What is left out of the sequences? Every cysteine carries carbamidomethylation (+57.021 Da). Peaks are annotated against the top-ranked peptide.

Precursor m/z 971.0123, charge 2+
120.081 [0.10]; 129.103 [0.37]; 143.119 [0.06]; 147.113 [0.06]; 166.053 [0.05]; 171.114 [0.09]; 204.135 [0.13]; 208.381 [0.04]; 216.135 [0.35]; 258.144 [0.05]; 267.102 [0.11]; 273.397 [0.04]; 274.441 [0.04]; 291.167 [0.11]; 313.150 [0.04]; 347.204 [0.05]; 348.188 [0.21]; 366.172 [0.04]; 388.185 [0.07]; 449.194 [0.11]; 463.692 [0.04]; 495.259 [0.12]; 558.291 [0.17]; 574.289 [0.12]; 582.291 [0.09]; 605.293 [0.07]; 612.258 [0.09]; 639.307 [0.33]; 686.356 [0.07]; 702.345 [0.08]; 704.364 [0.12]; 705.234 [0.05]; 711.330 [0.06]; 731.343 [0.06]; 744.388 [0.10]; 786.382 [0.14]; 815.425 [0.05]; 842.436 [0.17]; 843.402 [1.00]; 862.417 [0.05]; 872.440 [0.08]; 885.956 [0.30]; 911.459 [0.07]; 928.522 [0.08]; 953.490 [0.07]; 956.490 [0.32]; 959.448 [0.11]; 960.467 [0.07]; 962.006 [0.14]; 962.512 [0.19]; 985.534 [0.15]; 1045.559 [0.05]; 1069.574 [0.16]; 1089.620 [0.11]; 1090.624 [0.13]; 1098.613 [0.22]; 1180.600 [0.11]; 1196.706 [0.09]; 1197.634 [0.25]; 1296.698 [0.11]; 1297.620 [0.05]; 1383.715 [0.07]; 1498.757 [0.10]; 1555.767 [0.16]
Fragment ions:
147.113	y1+
204.135	y2+
291.167	y3+
348.188	y4+
495.259	y5+
582.291	y6+
639.307	y7+
786.382	y8+
843.402	y9+
956.490	y10+
1069.574	y11+
1197.634	y12+
1296.698	y13+
1383.715	y14+
1498.757	y15+
1555.767	y16+
842.436	y17++
885.956	y18++
171.114	b2+
258.144	b3+
558.291	b6+
744.388	b8+
872.440	b9+
985.534	b10+
1098.613	b11+
129.103	y1-H2O+
1180.600	y12-NH3+
143.119	a2+
962.006	precursor-H2O++
962.512	precursor-NH3++
216.135	int(SK)
388.185	int(SKGD)
120.081	imm. F
Interpretation: AVSKGDSVQLIGFGSFGSGK - 99%
Elemental formula: C86H137N23O28
Mass error: +5.0 ppm
Cleavages seen: 18 of 19
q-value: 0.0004
Protein's organism: Burkholderia thailandensis
Measured neutral mass: 1940.010 Da

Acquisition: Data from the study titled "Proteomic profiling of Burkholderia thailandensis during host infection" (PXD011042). The study covers Homo sapiens and Burkholderia thailandensis. Sample conditions: extract: total lysate (input); fraction: gel band 10. Proteins were subjected to digestion with trypsin. Measurements were performed with Q Exactive as the instrument.